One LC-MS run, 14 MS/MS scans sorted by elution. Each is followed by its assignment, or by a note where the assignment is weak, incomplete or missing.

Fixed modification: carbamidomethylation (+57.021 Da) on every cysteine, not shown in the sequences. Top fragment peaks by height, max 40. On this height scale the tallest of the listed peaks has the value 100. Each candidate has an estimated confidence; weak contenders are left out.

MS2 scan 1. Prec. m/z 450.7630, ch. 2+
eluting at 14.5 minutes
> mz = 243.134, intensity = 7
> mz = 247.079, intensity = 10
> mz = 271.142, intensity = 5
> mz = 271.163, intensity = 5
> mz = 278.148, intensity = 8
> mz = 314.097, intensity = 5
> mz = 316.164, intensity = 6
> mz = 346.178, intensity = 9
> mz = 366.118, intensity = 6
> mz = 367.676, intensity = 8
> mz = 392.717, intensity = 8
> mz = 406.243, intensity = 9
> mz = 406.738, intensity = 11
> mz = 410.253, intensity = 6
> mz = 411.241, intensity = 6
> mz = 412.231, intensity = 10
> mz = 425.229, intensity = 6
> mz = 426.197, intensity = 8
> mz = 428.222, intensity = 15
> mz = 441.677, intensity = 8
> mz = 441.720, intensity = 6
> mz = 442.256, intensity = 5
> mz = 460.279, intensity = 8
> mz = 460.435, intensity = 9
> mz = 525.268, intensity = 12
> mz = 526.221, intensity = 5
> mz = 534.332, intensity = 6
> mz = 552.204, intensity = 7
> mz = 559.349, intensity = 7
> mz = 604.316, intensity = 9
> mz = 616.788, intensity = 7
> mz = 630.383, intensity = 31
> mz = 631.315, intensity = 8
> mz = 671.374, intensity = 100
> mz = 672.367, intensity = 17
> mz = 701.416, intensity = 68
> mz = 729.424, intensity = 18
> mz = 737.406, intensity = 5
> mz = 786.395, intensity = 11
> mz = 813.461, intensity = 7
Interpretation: AQAAVALEK - 75% / other - 25%
Precursor neutral mass: 899.511 Da
Ion assignments:
460.28 y4
559.35 y5
630.38 y6
701.42 y7
271.14 b3
406.24 y8-H2O++
442.26 prec-NH3++

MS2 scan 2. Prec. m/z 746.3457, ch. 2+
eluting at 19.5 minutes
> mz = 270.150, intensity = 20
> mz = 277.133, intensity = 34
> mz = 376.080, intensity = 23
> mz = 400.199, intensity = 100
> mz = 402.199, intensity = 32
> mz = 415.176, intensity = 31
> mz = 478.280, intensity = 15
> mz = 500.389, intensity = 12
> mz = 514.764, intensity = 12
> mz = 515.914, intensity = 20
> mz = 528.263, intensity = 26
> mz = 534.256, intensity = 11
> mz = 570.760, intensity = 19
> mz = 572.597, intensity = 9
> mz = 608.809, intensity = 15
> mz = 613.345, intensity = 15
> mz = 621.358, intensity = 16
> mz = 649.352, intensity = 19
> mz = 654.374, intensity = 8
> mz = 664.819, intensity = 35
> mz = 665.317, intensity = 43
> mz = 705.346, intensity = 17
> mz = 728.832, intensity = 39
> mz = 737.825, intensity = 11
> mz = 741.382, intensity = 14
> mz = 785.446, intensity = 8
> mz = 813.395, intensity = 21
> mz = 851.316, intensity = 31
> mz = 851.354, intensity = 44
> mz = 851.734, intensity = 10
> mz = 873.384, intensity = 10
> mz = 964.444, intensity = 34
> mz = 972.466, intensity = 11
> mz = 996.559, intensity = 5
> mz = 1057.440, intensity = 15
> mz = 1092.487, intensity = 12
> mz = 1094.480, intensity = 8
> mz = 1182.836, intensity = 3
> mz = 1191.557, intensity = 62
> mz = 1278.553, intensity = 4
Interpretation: YHVQICGTTPCR - 90%
Error: +0.7 ppm | Organism: Chlamydomonas reinhardtii | Precursor neutral mass: 1490.677 Da
Ion assignments:
851.35 y7
964.44 y8
1092.49 y9
1191.56 y10
664.82 y11++
400.20 b3
528.26 b4
415.18 y3-NH3
570.76 b10-NH3++
737.83 prec-NH3++
478.28 int HVQI
665.32 y11++ iso1

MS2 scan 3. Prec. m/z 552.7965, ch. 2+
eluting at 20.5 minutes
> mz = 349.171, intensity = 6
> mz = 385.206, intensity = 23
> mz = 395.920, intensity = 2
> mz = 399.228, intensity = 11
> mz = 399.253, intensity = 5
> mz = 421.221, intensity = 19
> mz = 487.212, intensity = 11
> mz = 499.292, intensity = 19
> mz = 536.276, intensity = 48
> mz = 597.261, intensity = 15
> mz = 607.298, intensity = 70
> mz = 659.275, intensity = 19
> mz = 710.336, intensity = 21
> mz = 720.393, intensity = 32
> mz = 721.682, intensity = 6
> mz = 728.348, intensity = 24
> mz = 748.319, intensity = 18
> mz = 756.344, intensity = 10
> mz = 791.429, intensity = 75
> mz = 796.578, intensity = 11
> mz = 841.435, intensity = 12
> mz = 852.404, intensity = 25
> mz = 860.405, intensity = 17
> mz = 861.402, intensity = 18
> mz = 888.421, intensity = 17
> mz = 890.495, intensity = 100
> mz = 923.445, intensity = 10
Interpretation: DVVAIASTGSGK - 90%
Error: -3.4 ppm | Organism: Chlamydomonas reinhardtii | Precursor neutral mass: 1103.578 Da
Ion assignments:
536.28 y6
607.30 y7
720.39 y8
791.43 y9
890.50 y10
385.21 b4

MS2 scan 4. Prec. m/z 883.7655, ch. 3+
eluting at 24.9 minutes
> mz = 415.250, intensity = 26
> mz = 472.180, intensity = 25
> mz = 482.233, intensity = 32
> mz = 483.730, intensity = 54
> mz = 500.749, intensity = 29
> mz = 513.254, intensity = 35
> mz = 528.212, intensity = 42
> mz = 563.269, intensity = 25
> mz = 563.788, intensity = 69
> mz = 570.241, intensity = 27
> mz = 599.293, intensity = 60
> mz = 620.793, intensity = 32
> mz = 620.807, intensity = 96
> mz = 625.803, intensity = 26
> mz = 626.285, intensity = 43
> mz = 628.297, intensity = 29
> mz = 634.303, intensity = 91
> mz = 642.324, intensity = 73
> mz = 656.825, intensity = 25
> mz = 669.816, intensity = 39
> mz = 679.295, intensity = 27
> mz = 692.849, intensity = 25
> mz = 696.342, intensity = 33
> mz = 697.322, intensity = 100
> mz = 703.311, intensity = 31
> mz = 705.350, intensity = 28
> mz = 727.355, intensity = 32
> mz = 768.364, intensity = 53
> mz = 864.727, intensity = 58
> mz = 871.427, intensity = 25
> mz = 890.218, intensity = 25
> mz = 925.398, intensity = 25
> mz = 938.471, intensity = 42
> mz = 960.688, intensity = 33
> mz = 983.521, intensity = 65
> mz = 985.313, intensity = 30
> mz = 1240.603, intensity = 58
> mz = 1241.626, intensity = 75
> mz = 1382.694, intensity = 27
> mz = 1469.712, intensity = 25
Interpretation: GGQPQSAAAGSAAAAAAAPCPSTAAAAPAAR - 60% / other - 40%
Precursor neutral mass: 2648.275 Da
Ion assignments:
983.52 y11
1240.60 y13
620.81 y13++
1382.69 y15
727.36 y16++
626.29 b7
697.32 b8
768.36 b9
563.27 y12-H2O++

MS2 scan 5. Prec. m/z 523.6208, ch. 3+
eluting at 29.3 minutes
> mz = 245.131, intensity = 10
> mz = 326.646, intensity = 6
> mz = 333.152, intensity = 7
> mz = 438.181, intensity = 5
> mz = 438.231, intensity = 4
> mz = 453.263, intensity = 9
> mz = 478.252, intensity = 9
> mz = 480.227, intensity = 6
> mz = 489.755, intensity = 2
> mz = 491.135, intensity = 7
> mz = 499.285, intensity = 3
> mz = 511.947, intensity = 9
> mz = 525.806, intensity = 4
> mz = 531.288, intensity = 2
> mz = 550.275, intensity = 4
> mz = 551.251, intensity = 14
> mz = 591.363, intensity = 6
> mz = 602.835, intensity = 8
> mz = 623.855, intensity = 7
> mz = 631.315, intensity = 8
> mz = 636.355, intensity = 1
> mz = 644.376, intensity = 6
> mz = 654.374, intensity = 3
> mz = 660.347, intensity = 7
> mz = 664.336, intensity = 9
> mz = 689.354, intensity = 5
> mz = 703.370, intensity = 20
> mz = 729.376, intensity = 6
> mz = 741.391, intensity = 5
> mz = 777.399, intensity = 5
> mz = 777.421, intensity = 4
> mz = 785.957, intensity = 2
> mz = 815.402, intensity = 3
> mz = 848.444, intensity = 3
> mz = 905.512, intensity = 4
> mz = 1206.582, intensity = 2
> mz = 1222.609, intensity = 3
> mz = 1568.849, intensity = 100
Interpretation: LHNDAIKADPFISK - 99%
Error: +3.0 ppm | Organism: Chlamydomonas reinhardtii | Precursor neutral mass: 1567.841 Da
Ion assignments:
777.42 y7
905.51 y8
453.26 y8++
602.84 y11++
480.23 b4
551.25 b5
664.34 b6
489.76 b9++
1222.61 b11
689.35 y6-NH3
703.37 b13-NH3++
1568.85 prec

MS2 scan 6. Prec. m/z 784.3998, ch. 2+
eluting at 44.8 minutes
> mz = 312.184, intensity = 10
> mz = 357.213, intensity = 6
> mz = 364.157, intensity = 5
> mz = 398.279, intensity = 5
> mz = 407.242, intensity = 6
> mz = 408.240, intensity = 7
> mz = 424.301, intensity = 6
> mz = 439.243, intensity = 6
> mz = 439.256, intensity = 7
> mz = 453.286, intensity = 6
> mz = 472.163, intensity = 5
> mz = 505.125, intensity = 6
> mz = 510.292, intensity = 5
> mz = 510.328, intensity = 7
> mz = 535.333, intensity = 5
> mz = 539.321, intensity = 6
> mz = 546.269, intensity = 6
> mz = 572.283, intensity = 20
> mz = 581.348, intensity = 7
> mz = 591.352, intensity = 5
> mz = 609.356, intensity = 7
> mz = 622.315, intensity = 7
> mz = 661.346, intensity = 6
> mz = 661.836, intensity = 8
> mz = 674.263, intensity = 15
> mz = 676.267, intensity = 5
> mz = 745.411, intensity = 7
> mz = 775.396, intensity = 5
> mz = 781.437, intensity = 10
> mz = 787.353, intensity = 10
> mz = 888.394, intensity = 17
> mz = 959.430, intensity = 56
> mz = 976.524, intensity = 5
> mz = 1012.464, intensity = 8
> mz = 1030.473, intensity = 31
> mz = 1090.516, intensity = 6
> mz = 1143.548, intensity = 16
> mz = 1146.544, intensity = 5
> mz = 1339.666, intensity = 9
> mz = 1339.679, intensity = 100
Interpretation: EVPVLAATLSCDHR - 99%
Error: +1.7 ppm | Organism: Chlamydomonas reinhardtii | Precursor neutral mass: 1566.785 Da
Ion assignments:
312.18 y2
674.26 y5
787.35 y6
888.39 y7
959.43 y8
1030.47 y9
1143.55 y10
572.28 y10++
1339.68 y12
609.36 b6
781.44 b8
1012.46 y9-H2O
661.35 y12-H2O++
661.84 y12-NH3++
591.35 b6-H2O
775.40 prec-H2O++
357.21 int LAAT

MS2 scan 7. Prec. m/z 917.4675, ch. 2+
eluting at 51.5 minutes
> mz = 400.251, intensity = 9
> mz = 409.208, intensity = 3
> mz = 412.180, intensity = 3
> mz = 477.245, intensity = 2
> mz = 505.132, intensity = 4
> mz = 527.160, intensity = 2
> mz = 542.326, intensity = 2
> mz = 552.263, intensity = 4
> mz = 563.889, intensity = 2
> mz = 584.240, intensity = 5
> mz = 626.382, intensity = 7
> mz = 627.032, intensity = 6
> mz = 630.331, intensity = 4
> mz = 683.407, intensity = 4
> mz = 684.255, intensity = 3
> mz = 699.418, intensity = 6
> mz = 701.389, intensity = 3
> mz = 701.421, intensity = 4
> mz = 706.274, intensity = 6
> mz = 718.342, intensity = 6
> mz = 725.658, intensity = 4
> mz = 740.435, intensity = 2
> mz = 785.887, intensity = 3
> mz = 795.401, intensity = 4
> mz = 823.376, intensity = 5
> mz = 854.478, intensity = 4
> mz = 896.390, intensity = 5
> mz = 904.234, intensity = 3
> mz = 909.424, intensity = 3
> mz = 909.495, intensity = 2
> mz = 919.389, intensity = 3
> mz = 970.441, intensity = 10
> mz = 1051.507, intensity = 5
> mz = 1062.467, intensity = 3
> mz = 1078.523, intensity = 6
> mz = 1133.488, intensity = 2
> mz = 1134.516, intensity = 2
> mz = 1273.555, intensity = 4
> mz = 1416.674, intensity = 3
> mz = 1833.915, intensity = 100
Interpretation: KISATSIYFEQMPYR - 90%
Error: +4.0 ppm | Organism: Chlamydomonas reinhardtii | Precursor neutral mass: 1832.920 Da
Ion assignments:
823.38 y6
970.44 y7
1133.49 y8
400.25 b4
701.42 b7
1416.67 y11-H2O
683.41 b7-H2O
1833.92 prec

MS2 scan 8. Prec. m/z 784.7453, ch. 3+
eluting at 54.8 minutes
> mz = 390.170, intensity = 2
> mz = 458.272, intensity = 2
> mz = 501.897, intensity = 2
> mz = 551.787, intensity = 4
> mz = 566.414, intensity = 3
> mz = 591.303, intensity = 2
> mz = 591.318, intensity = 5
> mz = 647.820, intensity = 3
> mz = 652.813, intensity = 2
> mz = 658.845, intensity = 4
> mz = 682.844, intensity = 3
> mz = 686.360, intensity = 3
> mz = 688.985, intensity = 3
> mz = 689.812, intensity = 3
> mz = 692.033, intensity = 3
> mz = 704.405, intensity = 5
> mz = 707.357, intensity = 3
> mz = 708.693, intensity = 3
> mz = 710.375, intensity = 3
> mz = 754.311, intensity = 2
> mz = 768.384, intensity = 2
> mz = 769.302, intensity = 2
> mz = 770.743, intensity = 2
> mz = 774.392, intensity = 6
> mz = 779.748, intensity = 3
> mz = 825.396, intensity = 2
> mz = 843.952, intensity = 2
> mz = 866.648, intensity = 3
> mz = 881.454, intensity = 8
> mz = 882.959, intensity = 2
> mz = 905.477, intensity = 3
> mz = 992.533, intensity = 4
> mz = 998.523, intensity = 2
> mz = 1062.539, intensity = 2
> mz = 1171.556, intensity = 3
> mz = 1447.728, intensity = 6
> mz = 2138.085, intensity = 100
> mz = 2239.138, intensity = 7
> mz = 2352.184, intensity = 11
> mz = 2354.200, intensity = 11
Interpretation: ITPEINAHLAQQMSNLPVM[Oxidation]TK - 90%
Error: +6.9 ppm | Organism: Chlamydomonas reinhardtii | Precursor neutral mass: 2351.214 Da
Ion assignments:
591.32 y5
704.41 y6
905.48 y8
2138.09 y19
2239.14 y20
658.85 b12++
1447.73 b13
881.45 b16++

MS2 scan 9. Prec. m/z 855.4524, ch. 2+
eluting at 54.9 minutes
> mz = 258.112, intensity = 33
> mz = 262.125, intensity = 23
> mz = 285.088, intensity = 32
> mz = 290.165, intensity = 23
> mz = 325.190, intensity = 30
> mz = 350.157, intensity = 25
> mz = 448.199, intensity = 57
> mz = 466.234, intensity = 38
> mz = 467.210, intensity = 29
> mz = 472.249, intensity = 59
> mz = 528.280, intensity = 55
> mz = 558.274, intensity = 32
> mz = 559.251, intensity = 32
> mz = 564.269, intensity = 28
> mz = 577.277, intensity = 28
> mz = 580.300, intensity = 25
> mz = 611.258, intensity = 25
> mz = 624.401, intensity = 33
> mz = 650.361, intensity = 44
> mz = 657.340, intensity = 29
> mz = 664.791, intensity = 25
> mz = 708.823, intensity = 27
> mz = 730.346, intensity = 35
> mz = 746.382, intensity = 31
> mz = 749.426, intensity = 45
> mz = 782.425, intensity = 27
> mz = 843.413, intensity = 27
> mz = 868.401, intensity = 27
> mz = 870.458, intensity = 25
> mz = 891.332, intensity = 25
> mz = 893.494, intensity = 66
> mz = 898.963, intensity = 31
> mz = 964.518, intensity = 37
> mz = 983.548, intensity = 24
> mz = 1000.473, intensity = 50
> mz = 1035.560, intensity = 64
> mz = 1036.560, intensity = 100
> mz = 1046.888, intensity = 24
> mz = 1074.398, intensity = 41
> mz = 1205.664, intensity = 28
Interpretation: FAASQAVAAGSVALGYAR - 90%
Error: +0.3 ppm | Organism: Chlamydomonas reinhardtii | Precursor neutral mass: 1708.890 Da
Ion assignments:
466.23 y4
650.36 y6
749.43 y7
893.49 y9
964.52 y10
1035.56 y11
1205.66 y13
746.38 b8
558.27 b6-H2O
559.25 b6-NH3
657.34 b7-H2O

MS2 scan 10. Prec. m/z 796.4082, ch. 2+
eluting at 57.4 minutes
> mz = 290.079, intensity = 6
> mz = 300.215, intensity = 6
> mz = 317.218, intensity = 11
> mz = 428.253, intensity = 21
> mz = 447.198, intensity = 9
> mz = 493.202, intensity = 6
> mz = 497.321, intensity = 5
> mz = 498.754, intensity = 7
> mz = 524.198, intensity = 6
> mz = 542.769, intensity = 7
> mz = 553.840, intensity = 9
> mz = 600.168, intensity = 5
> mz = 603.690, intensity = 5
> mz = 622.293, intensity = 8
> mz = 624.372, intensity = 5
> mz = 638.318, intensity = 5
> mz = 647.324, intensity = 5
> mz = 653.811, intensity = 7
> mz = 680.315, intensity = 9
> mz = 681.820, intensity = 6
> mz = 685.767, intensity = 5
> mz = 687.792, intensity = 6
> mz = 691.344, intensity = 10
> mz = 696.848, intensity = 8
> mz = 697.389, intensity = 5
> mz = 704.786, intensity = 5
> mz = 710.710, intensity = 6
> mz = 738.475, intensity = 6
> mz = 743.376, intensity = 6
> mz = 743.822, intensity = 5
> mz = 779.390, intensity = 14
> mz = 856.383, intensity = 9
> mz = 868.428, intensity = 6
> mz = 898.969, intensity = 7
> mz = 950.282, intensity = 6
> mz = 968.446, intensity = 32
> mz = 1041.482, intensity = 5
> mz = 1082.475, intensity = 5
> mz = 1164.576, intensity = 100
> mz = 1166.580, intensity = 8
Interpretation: VLSQPVLCEYLDR - 60% / other - 40%
Precursor neutral mass: 1590.802 Da
Ion assignments:
968.45 y7
1164.58 y9
428.25 b4
624.37 b6
638.32 y10-NH3++
681.82 y11-NH3++
290.08 int CE

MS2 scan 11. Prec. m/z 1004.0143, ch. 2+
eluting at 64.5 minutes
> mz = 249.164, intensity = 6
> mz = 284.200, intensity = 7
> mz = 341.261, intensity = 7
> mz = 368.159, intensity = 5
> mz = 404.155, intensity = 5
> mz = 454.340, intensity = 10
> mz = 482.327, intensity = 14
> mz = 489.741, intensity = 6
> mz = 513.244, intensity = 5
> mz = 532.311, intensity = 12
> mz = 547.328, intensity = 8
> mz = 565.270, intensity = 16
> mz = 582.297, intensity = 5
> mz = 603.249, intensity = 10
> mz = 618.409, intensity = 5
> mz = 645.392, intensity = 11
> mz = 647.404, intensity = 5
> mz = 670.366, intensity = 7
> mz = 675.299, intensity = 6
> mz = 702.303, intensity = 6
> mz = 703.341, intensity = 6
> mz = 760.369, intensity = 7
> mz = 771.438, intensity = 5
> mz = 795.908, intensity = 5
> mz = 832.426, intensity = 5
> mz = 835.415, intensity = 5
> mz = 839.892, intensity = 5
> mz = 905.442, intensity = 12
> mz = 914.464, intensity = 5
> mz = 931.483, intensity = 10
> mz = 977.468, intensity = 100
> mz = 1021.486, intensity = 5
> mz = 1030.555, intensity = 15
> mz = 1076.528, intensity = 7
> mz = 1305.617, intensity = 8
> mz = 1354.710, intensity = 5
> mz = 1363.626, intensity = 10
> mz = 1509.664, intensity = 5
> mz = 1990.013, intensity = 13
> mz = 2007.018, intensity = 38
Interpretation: VVIGLYGNDVPDTVENFR - 90%
Error: +1.6 ppm | Organism: Chlamydomonas reinhardtii | Precursor neutral mass: 2006.014 Da
Ion assignments:
565.27 y4
977.47 y8
1076.53 y9
1305.62 y11
482.33 b5
645.39 b6
931.48 b9
1030.56 b10
839.89 y15-NH3++
914.46 b9-NH3
454.34 a5
2007.02 prec

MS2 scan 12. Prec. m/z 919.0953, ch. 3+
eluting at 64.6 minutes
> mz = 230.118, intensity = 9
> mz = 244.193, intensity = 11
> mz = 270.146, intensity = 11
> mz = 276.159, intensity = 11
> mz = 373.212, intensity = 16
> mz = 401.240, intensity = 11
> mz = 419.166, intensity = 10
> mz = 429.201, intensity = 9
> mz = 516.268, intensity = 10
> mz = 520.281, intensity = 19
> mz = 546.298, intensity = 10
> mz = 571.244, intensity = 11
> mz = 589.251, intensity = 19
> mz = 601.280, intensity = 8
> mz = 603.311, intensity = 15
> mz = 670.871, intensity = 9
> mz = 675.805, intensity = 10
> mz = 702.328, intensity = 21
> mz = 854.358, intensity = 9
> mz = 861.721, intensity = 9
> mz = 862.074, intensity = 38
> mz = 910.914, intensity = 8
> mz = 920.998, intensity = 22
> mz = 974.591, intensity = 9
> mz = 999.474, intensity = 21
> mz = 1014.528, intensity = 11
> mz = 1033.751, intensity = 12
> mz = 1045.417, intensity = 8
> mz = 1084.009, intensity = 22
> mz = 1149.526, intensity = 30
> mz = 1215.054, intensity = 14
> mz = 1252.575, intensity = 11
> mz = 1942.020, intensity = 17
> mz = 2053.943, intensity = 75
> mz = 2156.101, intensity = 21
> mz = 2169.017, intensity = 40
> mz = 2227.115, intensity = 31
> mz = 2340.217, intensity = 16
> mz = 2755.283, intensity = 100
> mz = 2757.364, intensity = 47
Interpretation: TAGPMMIGCSEGGTSIEDLAEKFPEK - 90%
Error: +3.3 ppm | Organism: Chlamydomonas reinhardtii | Precursor neutral mass: 2754.264 Da
Ion assignments:
276.16 y2
373.21 y3
520.28 y4
603.31 y10++
2053.94 y19
1084.01 y20++
1149.53 y21++
1215.05 y22++
230.12 b3
589.25 b6
702.33 b7
571.24 b6-H2O
2755.28 prec
429.20 int EDLA

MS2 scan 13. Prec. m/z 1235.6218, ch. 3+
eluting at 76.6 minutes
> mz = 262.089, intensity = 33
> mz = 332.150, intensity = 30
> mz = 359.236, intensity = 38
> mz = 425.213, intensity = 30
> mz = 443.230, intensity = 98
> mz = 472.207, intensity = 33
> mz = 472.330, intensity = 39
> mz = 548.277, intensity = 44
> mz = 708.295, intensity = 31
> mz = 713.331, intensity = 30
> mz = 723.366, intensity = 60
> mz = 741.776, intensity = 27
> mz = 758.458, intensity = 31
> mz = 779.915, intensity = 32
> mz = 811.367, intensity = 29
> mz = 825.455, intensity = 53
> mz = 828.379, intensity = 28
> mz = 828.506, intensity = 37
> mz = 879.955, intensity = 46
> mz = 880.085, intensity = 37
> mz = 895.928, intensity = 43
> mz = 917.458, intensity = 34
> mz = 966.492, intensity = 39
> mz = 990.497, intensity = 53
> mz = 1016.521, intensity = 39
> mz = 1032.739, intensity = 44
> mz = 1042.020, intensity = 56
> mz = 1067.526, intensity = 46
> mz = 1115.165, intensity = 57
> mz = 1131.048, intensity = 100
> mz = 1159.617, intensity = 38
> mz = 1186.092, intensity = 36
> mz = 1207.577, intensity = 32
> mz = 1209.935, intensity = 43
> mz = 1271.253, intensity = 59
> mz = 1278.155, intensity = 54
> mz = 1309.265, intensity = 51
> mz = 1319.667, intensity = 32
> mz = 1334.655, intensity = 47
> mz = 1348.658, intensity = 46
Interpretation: AGSAGVPFFGVCPVVLDPTTGNEICTTEAEGVLALR - 90%
Error: +5.7 ppm | Organism: Chlamydomonas reinhardtii | Precursor neutral mass: 3703.844 Da
Ion assignments:
359.24 y3
472.33 y4
828.51 y8
1159.62 y11
1319.67 y12
917.46 y17++
1016.52 y19++
1278.16 y24++
443.23 b6
990.50 b11
425.21 b6-H2O

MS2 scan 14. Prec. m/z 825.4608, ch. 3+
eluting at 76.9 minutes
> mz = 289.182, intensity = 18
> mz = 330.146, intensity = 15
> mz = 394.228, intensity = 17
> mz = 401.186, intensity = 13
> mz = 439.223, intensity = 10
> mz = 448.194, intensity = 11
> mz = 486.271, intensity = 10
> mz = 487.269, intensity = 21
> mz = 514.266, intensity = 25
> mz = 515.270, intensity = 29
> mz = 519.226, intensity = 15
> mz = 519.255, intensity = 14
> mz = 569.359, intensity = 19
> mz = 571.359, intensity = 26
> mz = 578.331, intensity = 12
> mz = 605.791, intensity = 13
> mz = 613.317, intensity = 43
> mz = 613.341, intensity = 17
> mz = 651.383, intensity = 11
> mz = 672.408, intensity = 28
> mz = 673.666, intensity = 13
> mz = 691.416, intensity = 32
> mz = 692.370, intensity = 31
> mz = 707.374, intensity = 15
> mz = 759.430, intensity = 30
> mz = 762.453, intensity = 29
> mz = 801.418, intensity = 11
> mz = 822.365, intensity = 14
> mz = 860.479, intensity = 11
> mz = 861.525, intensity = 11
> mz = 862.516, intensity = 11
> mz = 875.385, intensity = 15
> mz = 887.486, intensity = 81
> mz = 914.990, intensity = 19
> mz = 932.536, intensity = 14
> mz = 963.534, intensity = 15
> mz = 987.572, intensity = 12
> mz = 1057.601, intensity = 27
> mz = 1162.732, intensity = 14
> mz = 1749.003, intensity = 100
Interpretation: [Gln->pyro-Glu]-QFAAIVNPPQAAILAVGASTPTVVR - 90%
Error: -3.5 ppm | Organism: Chlamydomonas reinhardtii | Precursor neutral mass: 2473.361 Da
Ion assignments:
571.36 y5
672.41 y6
759.43 y7
887.49 y9
1057.60 y11
330.15 b3
401.19 b4
514.27 b5
613.34 b6
486.27 a5
578.33 int PPQAAI

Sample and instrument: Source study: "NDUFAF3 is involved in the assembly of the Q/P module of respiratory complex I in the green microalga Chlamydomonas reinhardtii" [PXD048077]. Source species: Chlamydomonas reinhardtii. The study asks how mitochondrial complex I, including the ferredoxin bridge and carbonic anhydrase domain, is assembled in Chlamydomonas reinhardtii, focusing on the assembly factor NDUFAF3. Mitochondria from a strain with C-terminally 3xFLAG-tagged NDUFAF3 were used for anti-FLAG immunoprecipitations, compared with wild-type mitochondria. Protein G immunoprecipitations with or without TYKY antibodies were also run, and interacting proteins were identified by mass spectrometry. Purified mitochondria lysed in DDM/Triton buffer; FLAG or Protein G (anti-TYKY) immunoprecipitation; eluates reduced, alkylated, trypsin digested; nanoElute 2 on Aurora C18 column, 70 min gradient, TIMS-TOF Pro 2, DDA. Conditions of this sample: material: purified mitochondria; extract: immunoprecipitation eluate. The peptides result from digestion with trypsin. Mass spectrometer: Q Exactive.